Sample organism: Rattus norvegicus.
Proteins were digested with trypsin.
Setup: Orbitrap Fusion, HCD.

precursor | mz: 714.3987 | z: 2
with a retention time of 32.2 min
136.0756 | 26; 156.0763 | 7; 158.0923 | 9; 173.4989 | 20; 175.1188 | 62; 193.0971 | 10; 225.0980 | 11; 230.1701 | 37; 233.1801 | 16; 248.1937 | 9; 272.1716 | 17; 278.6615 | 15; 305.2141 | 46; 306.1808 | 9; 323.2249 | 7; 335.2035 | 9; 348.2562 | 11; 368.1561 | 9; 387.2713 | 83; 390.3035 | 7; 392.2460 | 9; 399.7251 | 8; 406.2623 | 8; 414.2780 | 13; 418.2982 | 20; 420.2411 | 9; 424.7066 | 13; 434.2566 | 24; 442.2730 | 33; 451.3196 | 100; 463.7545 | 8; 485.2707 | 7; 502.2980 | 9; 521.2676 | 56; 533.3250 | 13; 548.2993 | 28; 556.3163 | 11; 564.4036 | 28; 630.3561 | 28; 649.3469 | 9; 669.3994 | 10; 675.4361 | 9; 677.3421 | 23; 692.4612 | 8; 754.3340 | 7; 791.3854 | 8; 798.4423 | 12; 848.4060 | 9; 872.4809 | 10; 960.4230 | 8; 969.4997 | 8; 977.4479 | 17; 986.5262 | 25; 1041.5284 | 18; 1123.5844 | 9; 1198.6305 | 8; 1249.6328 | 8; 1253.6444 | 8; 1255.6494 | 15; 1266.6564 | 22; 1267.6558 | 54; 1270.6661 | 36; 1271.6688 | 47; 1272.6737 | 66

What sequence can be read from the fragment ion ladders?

Precursor m/z 714.3987 at 2+ works out to 1426.783 Da neutral mass.

y series read C-terminus first; origin at water plus a proton (19.018):
y1 175.1188: +156.1010 = R
y3 387.2713: +212.1525 = perhaps L/I + V (order unknown)
y4 502.2980: +115.0267 = D
y5 630.3561: +128.0581 = Q
y7 872.4809: +242.1248 = perhaps E + L/I (order unknown)
y8 986.5262: +114.0453 = N
MH+ exceeds the last y ion by 441.26, corresponding to H with the terminal +304.21

b ladder (N-terminus first), start = proton (1.007):
b1 442.2730: +441.2657 = H with the terminal +304.21
b2 556.3163: +114.0433 = N
b3 669.3994: +113.0831 = L/I
b4 798.4423: +129.0429 = E
b6 1041.5284: +243.0861 = perhaps D + Q, or E + N, or G + W (order unknown)
Mass difference, last b ion to MH+ minus H2O: 368.25 = a stretch that the mass alone does not identify

From these steps alone: [TMTpro]-HNLEQD[212.1525]R. L is written for L/I.

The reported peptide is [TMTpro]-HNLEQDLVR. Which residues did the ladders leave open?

Gap 212.1525 -> LV (212.152)
The whole peptide comes to 1426.785 Da, against 1426.783 measured.

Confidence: 0.99
Fragment assignments: y1 (175.1188) | y3 (387.2713) | y4 (502.2980) | y5 (630.3561) | y7 (872.4809) | y8 (986.5262) | b1 (442.2730) | b2 (556.3163) | b3 (669.3994) | b4 (798.4423) | b4^2 (399.7251) | b5^2 (463.7545) | b6 (1041.5284) | b6^2 (521.2676) | y1-NH3 (158.0923) | y4-NH3 (485.2707) | y8-NH3 (969.4997) | a1 (414.2780) | whole tag (305.2141)